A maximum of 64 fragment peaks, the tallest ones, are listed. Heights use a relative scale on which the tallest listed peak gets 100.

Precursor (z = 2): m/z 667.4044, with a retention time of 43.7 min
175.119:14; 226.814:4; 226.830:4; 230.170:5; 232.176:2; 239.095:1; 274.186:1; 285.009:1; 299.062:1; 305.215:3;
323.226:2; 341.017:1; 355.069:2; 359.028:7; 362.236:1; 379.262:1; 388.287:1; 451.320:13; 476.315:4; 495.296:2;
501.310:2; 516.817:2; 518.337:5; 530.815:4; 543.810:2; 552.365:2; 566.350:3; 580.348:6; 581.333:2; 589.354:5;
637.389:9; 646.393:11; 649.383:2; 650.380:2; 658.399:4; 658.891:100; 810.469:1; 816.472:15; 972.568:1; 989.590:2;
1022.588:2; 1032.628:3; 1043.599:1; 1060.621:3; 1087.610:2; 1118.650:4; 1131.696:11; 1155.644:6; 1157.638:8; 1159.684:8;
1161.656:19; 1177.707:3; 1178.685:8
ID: (tmtpro)-GRPVFQAVR
Certainty: 98%
Mods: a TMTpro tag on the N-terminus | Bond coverage: 5 of 8 | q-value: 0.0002
Interpreted peaks:
m/z 175.119: y1+
m/z 274.186: y2+
m/z 305.215: cleaved tag
m/z 362.236: b1+
m/z 495.296: b6++
m/z 501.310: b2-NH3+
m/z 518.337: b2+
m/z 530.815: b7++
m/z 580.348: b8++
m/z 658.399: prec-H2O++
m/z 658.891: prec-NH3++
m/z 816.472: y7+
m/z 972.568: y8+
m/z 989.590: b6+
m/z 1032.628: a7+
m/z 1043.599: b7-NH3+
m/z 1060.621: b7+
m/z 1131.696: a8+
m/z 1159.684: b8+

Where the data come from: enzyme=trypsin. The data come from Orbitrap Fusion Lumos.